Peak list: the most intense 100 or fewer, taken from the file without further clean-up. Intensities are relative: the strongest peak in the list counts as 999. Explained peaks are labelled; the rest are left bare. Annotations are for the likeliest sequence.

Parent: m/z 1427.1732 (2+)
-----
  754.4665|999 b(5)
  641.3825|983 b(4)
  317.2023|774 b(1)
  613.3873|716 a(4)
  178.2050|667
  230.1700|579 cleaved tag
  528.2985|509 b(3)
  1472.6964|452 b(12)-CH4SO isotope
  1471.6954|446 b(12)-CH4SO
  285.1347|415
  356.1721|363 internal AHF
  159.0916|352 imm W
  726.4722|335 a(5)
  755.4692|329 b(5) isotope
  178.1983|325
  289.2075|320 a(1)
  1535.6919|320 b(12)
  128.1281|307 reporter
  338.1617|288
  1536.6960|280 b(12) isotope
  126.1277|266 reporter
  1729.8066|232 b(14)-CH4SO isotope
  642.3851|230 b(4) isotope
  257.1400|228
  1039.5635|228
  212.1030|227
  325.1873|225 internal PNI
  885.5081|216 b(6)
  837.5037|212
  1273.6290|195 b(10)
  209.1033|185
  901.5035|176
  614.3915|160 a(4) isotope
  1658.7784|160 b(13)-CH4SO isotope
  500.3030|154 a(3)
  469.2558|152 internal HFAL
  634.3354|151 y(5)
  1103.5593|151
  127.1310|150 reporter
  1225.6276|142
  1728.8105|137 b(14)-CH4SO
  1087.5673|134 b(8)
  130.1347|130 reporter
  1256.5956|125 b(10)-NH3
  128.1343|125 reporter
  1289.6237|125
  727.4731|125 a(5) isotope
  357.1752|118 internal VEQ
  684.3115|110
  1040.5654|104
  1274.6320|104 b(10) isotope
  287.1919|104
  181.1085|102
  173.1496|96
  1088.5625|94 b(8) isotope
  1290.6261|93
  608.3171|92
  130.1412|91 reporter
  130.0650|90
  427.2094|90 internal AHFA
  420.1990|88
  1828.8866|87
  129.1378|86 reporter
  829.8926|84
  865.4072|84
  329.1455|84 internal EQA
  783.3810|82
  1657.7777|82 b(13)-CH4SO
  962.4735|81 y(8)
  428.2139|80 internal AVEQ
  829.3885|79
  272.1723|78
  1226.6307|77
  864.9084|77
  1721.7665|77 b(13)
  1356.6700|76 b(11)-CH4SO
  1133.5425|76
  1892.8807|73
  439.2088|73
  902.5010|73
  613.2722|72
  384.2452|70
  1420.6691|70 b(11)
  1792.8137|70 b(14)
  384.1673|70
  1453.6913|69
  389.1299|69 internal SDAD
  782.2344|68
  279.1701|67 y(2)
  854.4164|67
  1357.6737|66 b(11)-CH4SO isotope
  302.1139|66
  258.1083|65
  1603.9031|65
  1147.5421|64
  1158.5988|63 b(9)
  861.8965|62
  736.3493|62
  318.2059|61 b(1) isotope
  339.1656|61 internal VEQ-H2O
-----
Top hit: (tmt)-SPNIIMSDADM(ox)DWAVEQAHFALF
Probability correct: 98%
PTMs: a TMT 6/10/11-plex tag on the N-terminus and oxidation on M11 | Calculated monoisotopic mass: 2852.3352 Da | Explained intensity: 68% | Backbone bonds with an ion: 15 of 22 | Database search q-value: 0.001 | Protein match: Aldehyde dehydrogenase, mitochondrial (Aldh2, P47738) | Residues: 292-314 | Taxon: Mus musculus | Neutral mass: 2852.332 Da | Residues whose order the peaks leave open: P2-N3, S7-D8, E16-A18, H19-A21, L22-F23

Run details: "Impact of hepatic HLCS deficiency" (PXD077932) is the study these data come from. In terms of species, the sample is from Mus musculus. The sample: run type: fraction series; material: liver; genotype: Hlcs floxed; time: 24 h fasted; tmt mix: eGFP-injected control and iCre-injected Hlcs liver knockout; fraction: 2. Protease for the digest: trypsin. Tandem mass spectra were obtained on Orbitrap Fusion Lumos by means of HCD fragmentation.